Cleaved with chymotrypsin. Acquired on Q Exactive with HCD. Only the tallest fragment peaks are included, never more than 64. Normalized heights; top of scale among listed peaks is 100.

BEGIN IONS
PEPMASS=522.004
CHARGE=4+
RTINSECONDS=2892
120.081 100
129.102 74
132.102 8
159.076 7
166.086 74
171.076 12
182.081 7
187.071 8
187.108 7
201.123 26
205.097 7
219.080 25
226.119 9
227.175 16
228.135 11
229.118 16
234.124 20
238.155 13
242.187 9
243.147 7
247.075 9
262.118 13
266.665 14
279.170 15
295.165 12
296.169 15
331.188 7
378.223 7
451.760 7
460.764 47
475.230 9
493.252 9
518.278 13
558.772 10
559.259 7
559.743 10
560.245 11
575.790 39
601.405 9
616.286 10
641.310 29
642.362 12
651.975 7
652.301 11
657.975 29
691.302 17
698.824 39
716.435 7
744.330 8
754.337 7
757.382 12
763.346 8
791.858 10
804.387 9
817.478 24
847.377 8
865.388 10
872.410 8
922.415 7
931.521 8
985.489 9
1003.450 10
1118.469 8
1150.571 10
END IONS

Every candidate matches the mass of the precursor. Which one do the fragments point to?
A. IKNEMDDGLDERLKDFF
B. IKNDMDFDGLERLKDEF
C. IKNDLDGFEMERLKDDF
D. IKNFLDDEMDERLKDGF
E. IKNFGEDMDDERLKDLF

The peptide is IKNFGEDMDDERLKDLF (E). Matching b and y ions: 5 for A, 5 for B, 5 for C, 6 for D and 15 for E.

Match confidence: 99%
Assigned peaks: 120.08 is immonium F, 159.08 is int GE-28, 166.09 is y1, 187.07 is int GE, 201.12 is int DL-28, 205.10 is int FG, 219.08 is int DM-28, 229.12 is int DL, 234.12 is int NF-28, 242.19 is b2, 243.15 is b4-18(2+), 247.08 is int DM, 262.12 is int NF, 279.17 is y2, 451.76 is y7-18(2+), 460.76 is y7(2+), 518.28 is y8(2+), 575.79 is y9(2+), 641.31 is y10(2+), 657.98 is y16(3+), 698.82 is y11(2+), 754.34 is y12-18(2+), 763.35 is y12(2+), 791.86 is y13(2+), 804.39 is b7, 865.39 is y14(2+), 922.42 is y15(2+), 1150.57 is y9